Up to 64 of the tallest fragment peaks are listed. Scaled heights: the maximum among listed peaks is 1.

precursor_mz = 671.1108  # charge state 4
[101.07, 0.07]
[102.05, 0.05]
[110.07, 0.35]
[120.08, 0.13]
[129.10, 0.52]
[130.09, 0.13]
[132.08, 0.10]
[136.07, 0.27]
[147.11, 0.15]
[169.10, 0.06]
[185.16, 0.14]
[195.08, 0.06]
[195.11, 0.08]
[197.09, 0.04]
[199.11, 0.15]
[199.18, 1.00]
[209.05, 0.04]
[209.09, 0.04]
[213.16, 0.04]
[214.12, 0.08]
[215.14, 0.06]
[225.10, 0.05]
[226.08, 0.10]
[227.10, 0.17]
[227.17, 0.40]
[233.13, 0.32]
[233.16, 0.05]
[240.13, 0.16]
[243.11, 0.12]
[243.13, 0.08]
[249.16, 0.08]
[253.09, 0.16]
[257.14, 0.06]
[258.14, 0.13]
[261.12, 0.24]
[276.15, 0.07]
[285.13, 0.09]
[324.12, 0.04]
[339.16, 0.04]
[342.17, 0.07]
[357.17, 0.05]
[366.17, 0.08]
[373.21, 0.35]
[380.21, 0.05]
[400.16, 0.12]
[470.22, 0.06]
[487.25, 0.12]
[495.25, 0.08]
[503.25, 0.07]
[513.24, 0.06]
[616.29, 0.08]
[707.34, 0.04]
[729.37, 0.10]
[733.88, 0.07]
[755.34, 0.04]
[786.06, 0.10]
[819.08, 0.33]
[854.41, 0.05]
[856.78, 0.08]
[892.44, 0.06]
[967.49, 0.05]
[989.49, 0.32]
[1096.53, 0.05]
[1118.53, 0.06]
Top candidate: LLVNQLDHFIEKLEPYLENPEK
Estimated confidence: 0.99
Other possibilities: none close
Calculated mass: 2680.4112 Da | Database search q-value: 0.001 | Source protein: BMA-SPP-10 (bma-spp-10, A0A1U7F3L5) | Protein positions: 87-108 | Species: Brugia malayi | Stretches of unproven order: N4-L13
Marked peaks:
y1+: 147.11
y2+: 276.15
y3+: 373.21
y4+: 487.25
y5+: 616.29
y6+: 729.37
y7+: 892.44
y8+: 989.49
y8++: 495.25
y9+: 1118.53
y19+++: 786.06
y20+++: 819.08
y21+++: 856.78
b2+: 227.17
y1-H2O+: 129.10
y1-NH3+: 130.09
y2-H2O+: 258.14
y4-NH3+: 470.22
a2+: 199.18
internal LV-CO: 185.16
internal EP-CO: 199.11
internal EP-H2O: 209.09
internal LV: 213.16
internal VN: 214.12
internal IE-CO: 215.14
internal DH-CO: 225.10
internal EP: 227.10
internal PY-CO: 233.13
internal NQ: 243.11
internal IE: 243.13
internal DH: 253.09
internal HF-CO: 257.14
internal PY: 261.12
internal HF: 285.13
internal VNQ: 342.17
internal QLD: 357.17
internal LDH: 366.17
internal DHF: 400.16
internal LEPY: 503.25
internal LDHF: 513.24
Imm-Q: 101.07
Imm-E: 102.05
Imm-H: 110.07
Imm-F: 120.08
Imm-Y: 136.07

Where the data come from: The sample was sourced from Brugia malayi. Conditions of this sample: material: microfilariae; time: microfilariae; treatment: PNGase F deglycosylation in 18O water; extract: total tryptic peptides (no enrichment). Cleaved with trypsin. Fragmentation: HCD; instrument: Q Exactive.